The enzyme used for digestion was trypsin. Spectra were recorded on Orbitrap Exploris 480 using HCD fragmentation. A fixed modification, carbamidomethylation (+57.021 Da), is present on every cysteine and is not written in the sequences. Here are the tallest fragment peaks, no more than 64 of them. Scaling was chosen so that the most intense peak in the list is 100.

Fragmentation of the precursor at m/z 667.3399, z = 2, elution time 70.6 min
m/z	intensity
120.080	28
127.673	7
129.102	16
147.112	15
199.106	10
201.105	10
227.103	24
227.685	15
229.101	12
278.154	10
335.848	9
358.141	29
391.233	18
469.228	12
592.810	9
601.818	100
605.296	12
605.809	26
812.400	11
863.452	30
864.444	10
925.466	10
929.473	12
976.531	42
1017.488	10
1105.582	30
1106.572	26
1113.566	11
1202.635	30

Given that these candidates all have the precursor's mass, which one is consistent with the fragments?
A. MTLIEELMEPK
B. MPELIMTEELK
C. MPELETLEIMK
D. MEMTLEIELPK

It is C, MPELETLEIMK.

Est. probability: 99%
Peak identities: y1-H2O = 129.102, y1 = 147.112, int. PE-CO = 199.106, a2 = 201.105, int. PE = 227.103, b2 = 229.101, y2 = 278.154, b3 = 358.141, y3 = 391.233, int. PELE = 469.228, y10-H2O 2+ = 592.810, y10 2+ = 601.818, y7 = 863.452, y8 = 976.531, y9 = 1105.582, y10 = 1202.635